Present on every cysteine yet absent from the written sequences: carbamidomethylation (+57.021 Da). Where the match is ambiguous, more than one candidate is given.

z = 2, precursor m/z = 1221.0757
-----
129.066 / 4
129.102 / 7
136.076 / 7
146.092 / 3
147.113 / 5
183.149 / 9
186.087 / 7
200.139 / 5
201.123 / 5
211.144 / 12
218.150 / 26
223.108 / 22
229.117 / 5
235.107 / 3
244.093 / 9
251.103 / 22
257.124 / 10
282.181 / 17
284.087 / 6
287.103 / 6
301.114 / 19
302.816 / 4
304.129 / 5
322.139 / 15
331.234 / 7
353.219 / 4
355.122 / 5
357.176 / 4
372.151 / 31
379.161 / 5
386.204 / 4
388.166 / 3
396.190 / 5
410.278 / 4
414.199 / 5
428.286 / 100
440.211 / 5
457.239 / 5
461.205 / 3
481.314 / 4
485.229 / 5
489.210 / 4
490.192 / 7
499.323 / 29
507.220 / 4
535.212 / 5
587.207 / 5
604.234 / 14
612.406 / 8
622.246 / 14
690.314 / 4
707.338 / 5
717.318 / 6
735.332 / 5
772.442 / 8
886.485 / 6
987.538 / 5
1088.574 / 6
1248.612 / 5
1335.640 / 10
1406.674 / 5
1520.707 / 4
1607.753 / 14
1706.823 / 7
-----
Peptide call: SYAGQDIVSNASCTTNCLAPLAK, probability 0.99
Molecular formula: C101H165N29O37S2
Monoisotopic mass: 2440.1363 Da
Precursor mass error: +0.2 ppm
Explained intensity: 89%
Bond coverage: 21 of 22
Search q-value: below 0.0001
Source protein: Glyceraldehyde-3-phosphate dehydrogenase (gapA, B4EXT7)
Position in protein: 138-160
Order taken from the database: S1-Y2
Fragment ions: [(147.113, "y_1 +K"), (218.150, "y_2 +A"), (331.234, "y_3 +L"), (428.286, "y_4 +P"), (499.323, "y_5 +A"), (612.406, "y_6 +L"), (772.442, "y_7 +C"), (886.485, "y_8 +N"), (987.538, "y_9 +T"), (1088.574, "y_10 +T"), (1248.612, "y_11 +C"), (1335.640, "y_12 +S"), (1406.674, "y_13 +A"), (1520.707, "y_14 +N"), (1607.753, "y_15 +S"), (1706.823, "y_16 +V"), (251.103, "b_2 +SY"), (322.139, "b_3 +A"), (379.161, "b_4 +G"), (507.220, "b_5 +Q"), (622.246, "b_6 +D"), (735.332, "b_7 +I"), (129.102, "y_1-H2O"), (200.139, "y_2-H2O"), (201.123, "y_2-NH3"), (410.278, "y_4-H2O"), (304.129, "b_3-H2O"), (489.210, "b_5-H2O"), (490.192, "b_5-NH3"), (604.234, "b_6-H2O"), (717.318, "b_7-H2O"), (223.108, "a_2"), (707.338, "a_7"), (129.066, "internal AG"), (183.149, "internal PL-CO"), (186.087, "internal GQ"), (211.144, "internal PL"), (229.117, "internal DI"), (235.107, "internal YA"), (244.093, "internal QD"), (257.124, "internal AGQ"), (282.181, "internal LAP"), (301.114, "internal GQD"), (353.219, "internal APLA"), (357.176, "internal QDI"), (372.151, "internal AGQD"), (388.166, "internal NCL"), (414.199, "internal GQDI"), (136.076, "Y immonium")]

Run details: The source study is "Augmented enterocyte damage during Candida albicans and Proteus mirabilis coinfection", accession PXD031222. Organisms in this study: Candida albicans and Proteus mirabilis HI4320. Digestion enzyme: trypsin. Tandem mass spectra were obtained on Q Exactive HF.